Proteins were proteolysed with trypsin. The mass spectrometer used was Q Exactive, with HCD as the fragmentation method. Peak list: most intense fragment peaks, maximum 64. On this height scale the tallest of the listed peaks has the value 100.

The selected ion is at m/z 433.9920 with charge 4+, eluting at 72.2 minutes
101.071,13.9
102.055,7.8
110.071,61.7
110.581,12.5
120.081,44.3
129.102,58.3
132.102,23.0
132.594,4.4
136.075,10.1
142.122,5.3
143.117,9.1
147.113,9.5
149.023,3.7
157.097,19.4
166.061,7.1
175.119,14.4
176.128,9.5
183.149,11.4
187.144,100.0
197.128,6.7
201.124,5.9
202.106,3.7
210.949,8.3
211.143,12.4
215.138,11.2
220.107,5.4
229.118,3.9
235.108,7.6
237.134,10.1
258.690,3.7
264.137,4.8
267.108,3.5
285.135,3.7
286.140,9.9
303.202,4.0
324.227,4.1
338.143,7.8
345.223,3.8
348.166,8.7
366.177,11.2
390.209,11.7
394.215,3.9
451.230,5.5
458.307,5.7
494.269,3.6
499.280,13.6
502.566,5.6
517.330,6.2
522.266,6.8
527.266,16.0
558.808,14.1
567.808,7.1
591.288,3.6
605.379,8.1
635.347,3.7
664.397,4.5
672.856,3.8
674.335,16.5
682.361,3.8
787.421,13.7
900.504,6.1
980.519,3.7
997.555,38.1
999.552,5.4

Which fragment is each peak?
y1 = 175.12, y3 = 390.21, y4 = 527.27, y4^2 = 264.14, y5 = 674.34, y6 = 787.42, y6^2 = 394.22, y7 = 900.50, y8 = 997.56, y8^2 = 499.28, y9^2 = 567.81, b2 = 215.14, y8-17 = 980.52, y9-18^2 = 558.81, y11-18^2 = 672.86, b2-18 = 197.13, a2 = 187.14, int GV-28 = 129.10, int GV = 157.10, int PL-28 = 183.15, int VE-28 = 201.12, int PL = 211.14, int VE = 229.12, int VH = 237.13, int FH = 285.14, int GVE = 286.14, int PLI = 324.23, int EVH-18 = 348.17, int EVH = 366.18, E immonium = 102.06, H immonium = 110.07, F immonium = 120.08

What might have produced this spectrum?
TLGVEVHPLIFHTNR (confidence 0.99)